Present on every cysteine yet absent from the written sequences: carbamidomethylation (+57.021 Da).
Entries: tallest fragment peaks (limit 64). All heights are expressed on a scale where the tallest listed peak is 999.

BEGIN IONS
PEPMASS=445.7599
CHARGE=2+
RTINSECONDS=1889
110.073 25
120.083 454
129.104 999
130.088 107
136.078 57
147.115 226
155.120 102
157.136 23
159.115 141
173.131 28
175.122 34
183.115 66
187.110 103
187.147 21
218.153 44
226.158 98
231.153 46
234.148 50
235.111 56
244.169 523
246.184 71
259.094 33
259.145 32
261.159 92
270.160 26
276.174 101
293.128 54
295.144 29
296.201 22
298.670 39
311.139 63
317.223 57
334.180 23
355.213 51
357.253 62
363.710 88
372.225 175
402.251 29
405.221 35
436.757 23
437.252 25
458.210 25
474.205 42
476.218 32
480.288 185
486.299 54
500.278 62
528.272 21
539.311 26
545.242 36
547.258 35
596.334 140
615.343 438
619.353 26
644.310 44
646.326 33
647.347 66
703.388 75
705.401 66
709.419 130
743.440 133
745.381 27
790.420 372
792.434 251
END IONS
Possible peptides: {"FKEELPK": "very strong"}
Chemical formula: C42H67N9O12
Calculated mass: 889.4909 Da
Bonds covered: 6 of 6
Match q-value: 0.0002
Protein's organism: Carnobacterium maltaromaticum
Neutral mass: 889.505 Da
Order not shown by the fragments: none
Ions assigned: Imm-F (120.08), y1-H2O (129.10), y1-NH3 (130.09), y1 (147.12), y2-H2O (226.16), y2 (244.17), b2-NH3 (259.15), b2 (276.17), y3 (357.25), y6-NH3++ (363.71), y6++ (372.23), b3 (405.22), parent-H2O++ (436.76), y4 (486.30), int. KEEL (500.28), y5 (615.34), a5 (619.35), b5 (647.35), y6 (743.44)

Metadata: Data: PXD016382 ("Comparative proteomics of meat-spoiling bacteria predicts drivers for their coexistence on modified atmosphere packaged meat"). Experimental condition: material: bacterial cells; medium: meat simulation medium; time: exponential growth phase. Digestion protease: trypsin. These are HCD spectra acquired on Q Exactive HF-X.